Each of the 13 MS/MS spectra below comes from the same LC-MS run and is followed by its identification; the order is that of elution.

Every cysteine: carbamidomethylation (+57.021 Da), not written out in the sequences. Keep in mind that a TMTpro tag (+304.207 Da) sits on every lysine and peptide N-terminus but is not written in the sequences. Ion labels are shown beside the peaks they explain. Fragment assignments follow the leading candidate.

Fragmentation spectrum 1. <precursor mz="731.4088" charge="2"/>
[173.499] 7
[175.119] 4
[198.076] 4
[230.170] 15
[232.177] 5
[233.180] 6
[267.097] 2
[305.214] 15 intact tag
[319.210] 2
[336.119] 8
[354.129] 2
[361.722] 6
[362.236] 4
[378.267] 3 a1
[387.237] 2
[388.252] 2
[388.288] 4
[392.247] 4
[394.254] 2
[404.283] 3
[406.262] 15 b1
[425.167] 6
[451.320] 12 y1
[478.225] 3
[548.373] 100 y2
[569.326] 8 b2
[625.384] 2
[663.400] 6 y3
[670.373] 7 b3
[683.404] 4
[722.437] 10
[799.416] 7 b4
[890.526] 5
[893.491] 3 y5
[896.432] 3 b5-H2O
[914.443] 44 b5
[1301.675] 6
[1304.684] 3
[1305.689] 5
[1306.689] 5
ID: TYTEDPK, almost certain
Mods: only the fixed ones
Bond coverage: 6 of 6

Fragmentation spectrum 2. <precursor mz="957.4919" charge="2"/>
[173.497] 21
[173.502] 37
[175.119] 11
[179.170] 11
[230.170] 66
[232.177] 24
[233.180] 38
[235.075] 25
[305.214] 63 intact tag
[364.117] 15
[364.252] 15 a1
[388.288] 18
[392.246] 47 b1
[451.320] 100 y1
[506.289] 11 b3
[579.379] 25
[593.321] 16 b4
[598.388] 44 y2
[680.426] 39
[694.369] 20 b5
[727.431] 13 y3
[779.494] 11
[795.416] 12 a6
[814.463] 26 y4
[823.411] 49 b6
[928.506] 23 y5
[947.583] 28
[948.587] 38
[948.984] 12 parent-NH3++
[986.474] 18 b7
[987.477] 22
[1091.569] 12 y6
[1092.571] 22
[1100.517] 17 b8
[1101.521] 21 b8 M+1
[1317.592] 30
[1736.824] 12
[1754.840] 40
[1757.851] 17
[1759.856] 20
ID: SGGSTEYNSEFK, almost certain
Mods: only the fixed ones
Bond coverage: 10 of 11

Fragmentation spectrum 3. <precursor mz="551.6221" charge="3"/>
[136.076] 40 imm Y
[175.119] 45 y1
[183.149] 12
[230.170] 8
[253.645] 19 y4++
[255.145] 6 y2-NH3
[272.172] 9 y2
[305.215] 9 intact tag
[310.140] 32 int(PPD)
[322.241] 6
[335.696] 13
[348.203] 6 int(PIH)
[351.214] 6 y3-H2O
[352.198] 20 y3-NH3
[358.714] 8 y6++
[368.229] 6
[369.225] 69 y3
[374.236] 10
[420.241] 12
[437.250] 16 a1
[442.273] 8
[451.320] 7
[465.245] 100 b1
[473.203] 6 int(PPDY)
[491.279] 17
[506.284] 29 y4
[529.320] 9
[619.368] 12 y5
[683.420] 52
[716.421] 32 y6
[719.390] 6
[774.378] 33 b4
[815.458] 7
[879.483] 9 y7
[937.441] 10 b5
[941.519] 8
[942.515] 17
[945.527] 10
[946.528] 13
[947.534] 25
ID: CPPDYPIHPPR, almost certain
Mods: only the fixed ones
Bond coverage: 8 of 10

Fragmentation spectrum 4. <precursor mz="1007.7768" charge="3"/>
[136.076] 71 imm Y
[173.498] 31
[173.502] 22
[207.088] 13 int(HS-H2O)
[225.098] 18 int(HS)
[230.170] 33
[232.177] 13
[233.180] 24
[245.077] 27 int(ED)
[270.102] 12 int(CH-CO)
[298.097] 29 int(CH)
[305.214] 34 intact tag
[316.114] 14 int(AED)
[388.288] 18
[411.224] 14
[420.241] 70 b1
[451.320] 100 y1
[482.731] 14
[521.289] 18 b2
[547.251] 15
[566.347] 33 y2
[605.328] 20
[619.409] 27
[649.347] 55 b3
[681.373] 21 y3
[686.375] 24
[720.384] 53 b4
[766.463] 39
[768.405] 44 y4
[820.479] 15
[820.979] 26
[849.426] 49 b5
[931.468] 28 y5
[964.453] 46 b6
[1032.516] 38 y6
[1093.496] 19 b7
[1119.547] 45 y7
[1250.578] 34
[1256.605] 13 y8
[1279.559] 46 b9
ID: DTQAEDEADYYCHSTYSDDK, almost certain
Mods: only the fixed ones
Bond coverage: 16 of 19

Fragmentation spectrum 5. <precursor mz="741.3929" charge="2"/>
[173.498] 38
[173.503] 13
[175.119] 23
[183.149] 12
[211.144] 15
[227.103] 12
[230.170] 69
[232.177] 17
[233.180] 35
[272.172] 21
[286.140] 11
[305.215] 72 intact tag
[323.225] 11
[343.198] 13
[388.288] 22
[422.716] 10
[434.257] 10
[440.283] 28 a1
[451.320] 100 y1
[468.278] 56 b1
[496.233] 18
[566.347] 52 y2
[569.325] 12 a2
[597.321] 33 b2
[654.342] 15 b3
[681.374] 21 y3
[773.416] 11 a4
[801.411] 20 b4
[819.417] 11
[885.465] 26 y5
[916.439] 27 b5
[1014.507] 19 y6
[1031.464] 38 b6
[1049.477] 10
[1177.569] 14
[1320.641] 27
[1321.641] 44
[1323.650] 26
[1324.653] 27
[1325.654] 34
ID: YEGFDDK, almost certain
Mods: only the fixed ones
Bond coverage: 6 of 6

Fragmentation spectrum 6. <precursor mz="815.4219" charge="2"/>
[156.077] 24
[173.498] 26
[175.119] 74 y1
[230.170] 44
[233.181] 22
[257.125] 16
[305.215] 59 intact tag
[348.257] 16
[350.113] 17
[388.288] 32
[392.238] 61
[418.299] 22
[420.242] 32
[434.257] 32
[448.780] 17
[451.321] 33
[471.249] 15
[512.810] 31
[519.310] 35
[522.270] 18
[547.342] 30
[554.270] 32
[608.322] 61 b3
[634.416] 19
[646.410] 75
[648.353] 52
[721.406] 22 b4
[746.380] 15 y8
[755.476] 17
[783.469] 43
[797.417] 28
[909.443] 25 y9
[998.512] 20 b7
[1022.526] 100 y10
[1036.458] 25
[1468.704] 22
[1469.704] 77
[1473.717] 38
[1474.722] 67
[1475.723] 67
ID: STDIYGGLSGAER, highly likely
Mods: only the fixed ones
Bond coverage: 5 of 12

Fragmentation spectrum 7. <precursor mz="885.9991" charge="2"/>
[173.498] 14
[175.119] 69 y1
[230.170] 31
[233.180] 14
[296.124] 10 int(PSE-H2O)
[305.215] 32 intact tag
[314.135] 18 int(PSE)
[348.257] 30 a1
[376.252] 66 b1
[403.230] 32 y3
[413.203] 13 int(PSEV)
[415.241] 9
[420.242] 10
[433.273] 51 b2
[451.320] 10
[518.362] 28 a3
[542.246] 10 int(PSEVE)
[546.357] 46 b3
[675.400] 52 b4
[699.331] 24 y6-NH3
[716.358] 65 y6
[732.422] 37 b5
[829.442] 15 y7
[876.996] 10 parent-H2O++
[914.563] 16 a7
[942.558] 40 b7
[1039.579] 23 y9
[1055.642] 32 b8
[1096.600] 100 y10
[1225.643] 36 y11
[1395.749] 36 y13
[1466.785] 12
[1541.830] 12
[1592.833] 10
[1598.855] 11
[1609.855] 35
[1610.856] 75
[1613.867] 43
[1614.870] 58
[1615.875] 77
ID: AGIEGPLLPSEVER, almost certain
Mods: only the fixed ones
Bond coverage: 9 of 13

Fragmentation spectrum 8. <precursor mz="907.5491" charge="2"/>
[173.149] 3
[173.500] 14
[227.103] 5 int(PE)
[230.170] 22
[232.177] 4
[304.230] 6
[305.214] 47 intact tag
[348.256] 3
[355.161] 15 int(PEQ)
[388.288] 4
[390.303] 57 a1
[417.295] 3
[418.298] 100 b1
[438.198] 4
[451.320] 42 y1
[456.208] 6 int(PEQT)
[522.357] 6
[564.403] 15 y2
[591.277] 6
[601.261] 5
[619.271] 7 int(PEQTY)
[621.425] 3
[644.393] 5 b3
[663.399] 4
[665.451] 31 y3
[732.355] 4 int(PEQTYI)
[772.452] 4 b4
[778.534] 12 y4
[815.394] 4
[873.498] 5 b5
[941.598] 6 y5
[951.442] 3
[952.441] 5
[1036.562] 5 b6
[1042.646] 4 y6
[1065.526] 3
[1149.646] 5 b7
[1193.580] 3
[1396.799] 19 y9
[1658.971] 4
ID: IPEQTYITLK, almost certain
Mods: only the fixed ones
Bond coverage: 8 of 9

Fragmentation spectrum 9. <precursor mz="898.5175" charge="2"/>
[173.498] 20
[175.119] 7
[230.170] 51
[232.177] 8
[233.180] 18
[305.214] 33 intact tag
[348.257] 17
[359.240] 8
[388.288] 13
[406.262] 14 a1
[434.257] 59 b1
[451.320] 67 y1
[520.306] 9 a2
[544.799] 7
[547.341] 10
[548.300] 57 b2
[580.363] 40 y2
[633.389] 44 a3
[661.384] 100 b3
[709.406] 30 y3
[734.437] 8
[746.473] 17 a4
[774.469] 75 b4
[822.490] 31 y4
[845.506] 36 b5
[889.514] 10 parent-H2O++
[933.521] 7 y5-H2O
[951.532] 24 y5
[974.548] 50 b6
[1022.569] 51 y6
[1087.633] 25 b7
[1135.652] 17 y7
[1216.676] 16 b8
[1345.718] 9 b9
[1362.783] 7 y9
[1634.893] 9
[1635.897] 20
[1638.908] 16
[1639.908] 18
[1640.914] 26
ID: ENLIAELEEK, almost certain
Mods: only the fixed ones
Bond coverage: 9 of 9

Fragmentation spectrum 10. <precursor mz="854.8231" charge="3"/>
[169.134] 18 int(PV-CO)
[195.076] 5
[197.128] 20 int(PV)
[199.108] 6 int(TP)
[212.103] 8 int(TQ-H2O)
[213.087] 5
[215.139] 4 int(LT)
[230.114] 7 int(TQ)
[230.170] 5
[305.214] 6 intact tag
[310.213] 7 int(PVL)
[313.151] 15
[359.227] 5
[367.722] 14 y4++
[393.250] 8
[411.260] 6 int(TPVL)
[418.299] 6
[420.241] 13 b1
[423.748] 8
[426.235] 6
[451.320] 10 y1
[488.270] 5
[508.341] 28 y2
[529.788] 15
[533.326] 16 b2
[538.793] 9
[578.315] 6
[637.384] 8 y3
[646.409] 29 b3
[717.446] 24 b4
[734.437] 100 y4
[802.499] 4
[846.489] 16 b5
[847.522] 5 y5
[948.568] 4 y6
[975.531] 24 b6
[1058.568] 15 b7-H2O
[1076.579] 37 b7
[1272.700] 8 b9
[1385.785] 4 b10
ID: DIIAEETPVLTQTLPEGK, almost certain
Mods: only the fixed ones
Bond coverage: 15 of 17

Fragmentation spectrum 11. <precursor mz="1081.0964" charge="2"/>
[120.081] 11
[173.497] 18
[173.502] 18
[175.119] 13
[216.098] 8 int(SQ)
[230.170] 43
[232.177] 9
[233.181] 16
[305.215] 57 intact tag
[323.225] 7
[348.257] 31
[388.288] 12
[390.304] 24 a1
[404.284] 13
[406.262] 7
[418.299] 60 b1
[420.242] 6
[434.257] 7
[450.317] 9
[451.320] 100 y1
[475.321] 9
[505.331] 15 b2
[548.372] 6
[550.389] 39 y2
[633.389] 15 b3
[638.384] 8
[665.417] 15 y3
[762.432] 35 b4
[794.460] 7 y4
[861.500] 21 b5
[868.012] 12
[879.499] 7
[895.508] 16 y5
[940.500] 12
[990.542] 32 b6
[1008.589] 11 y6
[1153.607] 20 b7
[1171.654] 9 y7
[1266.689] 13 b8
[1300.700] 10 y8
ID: LSQEVEYLTEDVK, almost certain
Mods: only the fixed ones
Bond coverage: 12 of 12

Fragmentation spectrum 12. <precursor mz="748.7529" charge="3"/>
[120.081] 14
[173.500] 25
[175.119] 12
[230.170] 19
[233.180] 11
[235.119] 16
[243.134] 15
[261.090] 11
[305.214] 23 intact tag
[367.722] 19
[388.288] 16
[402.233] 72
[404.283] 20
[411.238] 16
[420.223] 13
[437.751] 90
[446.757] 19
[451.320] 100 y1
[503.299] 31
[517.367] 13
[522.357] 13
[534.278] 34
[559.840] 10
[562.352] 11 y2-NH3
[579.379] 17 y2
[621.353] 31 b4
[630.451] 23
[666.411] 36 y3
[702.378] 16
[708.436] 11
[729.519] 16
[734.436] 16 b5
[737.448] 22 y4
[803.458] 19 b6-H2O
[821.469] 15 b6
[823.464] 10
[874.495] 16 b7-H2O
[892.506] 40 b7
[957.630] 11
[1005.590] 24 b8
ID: GTSALSALLEMEASQK, almost certain
Mods: only the fixed ones
Bond coverage: 9 of 15

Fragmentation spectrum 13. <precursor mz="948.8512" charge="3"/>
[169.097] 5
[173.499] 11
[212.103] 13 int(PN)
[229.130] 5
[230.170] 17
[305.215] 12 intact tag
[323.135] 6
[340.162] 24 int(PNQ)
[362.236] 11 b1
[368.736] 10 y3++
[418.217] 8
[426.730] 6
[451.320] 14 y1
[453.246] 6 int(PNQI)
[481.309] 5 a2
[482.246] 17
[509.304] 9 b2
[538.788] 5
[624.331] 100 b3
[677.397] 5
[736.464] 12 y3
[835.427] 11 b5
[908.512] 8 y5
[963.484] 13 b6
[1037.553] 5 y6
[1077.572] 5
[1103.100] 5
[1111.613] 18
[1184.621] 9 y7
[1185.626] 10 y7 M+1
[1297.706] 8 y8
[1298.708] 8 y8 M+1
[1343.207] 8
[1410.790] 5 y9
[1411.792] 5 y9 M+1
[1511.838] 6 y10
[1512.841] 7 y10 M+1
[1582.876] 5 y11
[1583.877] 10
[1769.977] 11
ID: GFDPNQISVATLLFEGDREK, almost certain
Mods: only the fixed ones
Bond coverage: 14 of 19

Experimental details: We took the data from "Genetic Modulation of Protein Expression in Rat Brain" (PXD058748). The sample under study is from Rattus norvegicus. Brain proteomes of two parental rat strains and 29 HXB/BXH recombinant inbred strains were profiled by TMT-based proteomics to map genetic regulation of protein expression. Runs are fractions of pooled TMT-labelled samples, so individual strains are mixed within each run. Sample details: material: whole brain. Enzyme: trypsin. Instrument: Orbitrap Fusion, HCD.